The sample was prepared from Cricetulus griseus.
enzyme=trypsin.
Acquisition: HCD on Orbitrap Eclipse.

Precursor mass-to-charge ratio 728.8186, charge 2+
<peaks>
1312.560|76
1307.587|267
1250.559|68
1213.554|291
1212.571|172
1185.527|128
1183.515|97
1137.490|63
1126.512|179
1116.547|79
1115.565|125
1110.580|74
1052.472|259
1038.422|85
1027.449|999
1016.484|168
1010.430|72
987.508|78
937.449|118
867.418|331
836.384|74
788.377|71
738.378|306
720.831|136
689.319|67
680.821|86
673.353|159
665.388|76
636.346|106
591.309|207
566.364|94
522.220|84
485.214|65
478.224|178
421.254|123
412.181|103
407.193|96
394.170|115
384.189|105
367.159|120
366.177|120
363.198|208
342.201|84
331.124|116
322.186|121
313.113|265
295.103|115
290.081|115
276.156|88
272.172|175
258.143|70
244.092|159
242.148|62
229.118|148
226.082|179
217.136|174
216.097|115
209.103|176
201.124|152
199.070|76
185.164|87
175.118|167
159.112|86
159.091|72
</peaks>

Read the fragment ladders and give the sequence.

The precursor sits at m/z 728.8186 with charge 2+, so the neutral mass is 1455.623 Da.

y-ion series, C-terminus onward, starting at 19.018 (water plus a proton):
y1 175.118: +156.100 = R
y3 363.198: +188.080 = maybe G + M, or S + T; order not shown
y4 478.224: +115.026 = D
y5 591.309: +113.085 = L/I
y6 738.378: +147.069 = F
y7 867.418: +129.040 = E
y8 1027.449: +160.031 = C(+57.02)
y9 1126.512: +99.063 = V
y10 1213.554: +87.042 = S
The gap from the last y ion to the whole peptide (MH+) is 243.08, which corresponds to maybe D + Q, or E + N; order not shown

Series: b; read from: N-terminus; start: a proton (1.007):
b2 244.092: +243.085 = maybe D + Q, or E + N, or G + W; order not shown
b3 331.124: +87.032 = S

Partial sequence: {243.085}SVC[Carbamidomethyl]EFLD{188.080}R. L stands for leucine or isoleucine, which have the same mass.

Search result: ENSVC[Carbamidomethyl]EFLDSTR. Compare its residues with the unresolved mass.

243.085 Da is EN, whose residues add up to 243.086.
188.080 Da is ST, whose residues add up to 188.080.
The peptide's calculated mass is 1455.630 Da.

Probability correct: 99%
Peak labels: 1027.449 [y8], 867.418 [y7], 738.378 [y6], 1213.554 [y10], 313.113 [b3-H2O], 363.198 [y3], 591.309 [y5], 1126.512 [y9], 226.082 [b2-H2O], 478.224 [y4], 175.118 [y1], 244.092 [b2], 201.124 [LD-CO internal], 229.118 [LD internal], 331.124 [b3], 216.097 [a2], 290.081 [C[Carbamidomethyl]E internal], 412.181 [b4-H2O], 1010.430 [y8-NH3]